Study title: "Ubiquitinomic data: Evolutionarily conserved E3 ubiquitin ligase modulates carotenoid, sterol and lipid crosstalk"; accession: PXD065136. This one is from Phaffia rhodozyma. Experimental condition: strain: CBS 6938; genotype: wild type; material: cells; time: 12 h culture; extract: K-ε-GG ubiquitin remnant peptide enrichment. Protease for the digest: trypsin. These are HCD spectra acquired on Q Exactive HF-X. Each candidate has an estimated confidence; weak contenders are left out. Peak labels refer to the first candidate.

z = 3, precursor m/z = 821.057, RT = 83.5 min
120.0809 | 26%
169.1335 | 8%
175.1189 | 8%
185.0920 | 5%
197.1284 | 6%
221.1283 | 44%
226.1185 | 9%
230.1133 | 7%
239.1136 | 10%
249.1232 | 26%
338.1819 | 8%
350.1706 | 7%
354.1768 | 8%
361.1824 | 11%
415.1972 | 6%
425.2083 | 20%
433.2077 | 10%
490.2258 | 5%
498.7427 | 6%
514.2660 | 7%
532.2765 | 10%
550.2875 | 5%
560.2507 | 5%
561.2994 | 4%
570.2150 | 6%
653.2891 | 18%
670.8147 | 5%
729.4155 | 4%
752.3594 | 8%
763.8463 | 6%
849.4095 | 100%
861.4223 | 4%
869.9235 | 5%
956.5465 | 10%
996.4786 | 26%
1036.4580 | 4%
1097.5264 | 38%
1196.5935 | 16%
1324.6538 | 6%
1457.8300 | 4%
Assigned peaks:
175.1189  y1
361.1824  y3
490.2258  y4
653.2891  y5
752.3594  y6
849.4095  y7
425.2083  y7++
996.4786  y8
498.7427  y8++
1097.5264  y9
1196.5935  y10
1324.6538  y11
249.1232  b2
350.1706  b3
550.2875  b5
1036.4580  b9
433.2077  b4-H2O
532.2765  b5-H2O
221.1283  a2
169.1335  internal PV-CO
197.1284  internal PV
230.1133  internal QT
120.0809  imm(F)
Top hit: TFTTVEDNQTQVTFPVYEGER, 0.99
PTMs: none
Formula: C108H161N27O39
Theoretical neutral mass: 2460.1445 Da
Matched intensity: 80%
Cleavages seen: 14 of 20
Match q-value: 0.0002
Taxon: Phaffia rhodozyma
Precursor neutral mass: 2460.149 Da
Apparently also in the isolation window: THVYKPKPLPPAQPPLFPQQVVLADGSSFTHYTTSPR, charge 5, m/z 821.24; its peaks: b2 239.1136, b3 338.1819, y5 561.2994, y7 861.4223, b13 1457.8300